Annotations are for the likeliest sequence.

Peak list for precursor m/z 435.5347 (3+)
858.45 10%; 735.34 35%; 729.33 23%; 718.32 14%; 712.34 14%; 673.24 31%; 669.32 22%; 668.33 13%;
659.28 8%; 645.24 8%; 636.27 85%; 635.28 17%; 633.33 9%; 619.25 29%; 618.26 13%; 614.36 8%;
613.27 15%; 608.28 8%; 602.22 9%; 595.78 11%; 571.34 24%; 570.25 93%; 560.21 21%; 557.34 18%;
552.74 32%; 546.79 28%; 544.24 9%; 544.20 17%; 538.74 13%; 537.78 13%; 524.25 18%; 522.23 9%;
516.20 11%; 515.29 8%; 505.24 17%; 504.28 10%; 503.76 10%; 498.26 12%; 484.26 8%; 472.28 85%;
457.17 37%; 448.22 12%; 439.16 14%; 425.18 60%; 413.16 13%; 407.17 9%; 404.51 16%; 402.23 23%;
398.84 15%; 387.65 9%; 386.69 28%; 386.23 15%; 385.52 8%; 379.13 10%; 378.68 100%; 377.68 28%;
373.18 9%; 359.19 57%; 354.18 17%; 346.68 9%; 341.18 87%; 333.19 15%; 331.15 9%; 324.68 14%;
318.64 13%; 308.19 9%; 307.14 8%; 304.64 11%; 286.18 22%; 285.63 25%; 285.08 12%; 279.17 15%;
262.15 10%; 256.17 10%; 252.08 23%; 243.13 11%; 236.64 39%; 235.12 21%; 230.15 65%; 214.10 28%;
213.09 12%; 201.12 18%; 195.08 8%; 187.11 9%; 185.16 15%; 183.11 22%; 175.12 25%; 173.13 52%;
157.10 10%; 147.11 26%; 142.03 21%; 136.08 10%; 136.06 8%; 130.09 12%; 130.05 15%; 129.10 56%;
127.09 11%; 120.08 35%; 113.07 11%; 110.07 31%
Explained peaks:
y1 +K	147.11
y3 +ET[+79.9663]	457.17
y4 +I	570.25
y4^2+	285.63
y5 +V	669.32
y10^2+	595.78
b6	636.27
b6^2+	318.64
b7 +V	735.34
y1-18	129.10
y1-17	130.09
y2-98	230.15
y3-98	359.19
y3-18	439.16
y4-98	472.28
y4-98^2+	236.64
y5-98	571.34
y5-98^2+	286.18
y8-98	858.45
y9-98^2+	498.26
y9-17^2+	538.74
y10-98^2+	546.79
b2-17	195.08
b3-18	331.15
b6-18	618.26
b6-17	619.25
b7-17	718.32
a6	608.28
internal HTGE	425.18
internal PHTGE	522.23
H immonium	110.07
Candidate peptides:
#1 NPHTGEVIET[+79.9663]K, probability 99%
PTMs: phosphorylation on T10; Formula: C52H86N15O22P; Taxon: Pseudomonas aeruginosa; Measured neutral mass: 1303.582 Da

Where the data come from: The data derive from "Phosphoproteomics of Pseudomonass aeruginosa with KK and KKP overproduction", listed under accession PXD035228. Sample organism: Pseudomonas aeruginosa PAO1. The sample: strain: PAO1; genotype: overexpression of pfkA-pfkB-pfpC (KKP) from pHERD20T; treatment: L-arabinose induction; medium: LB with ampicillin. Proteins were digested with trypsin. The fragmentation method was HCD, and the measurements were made on Q Exactive HF.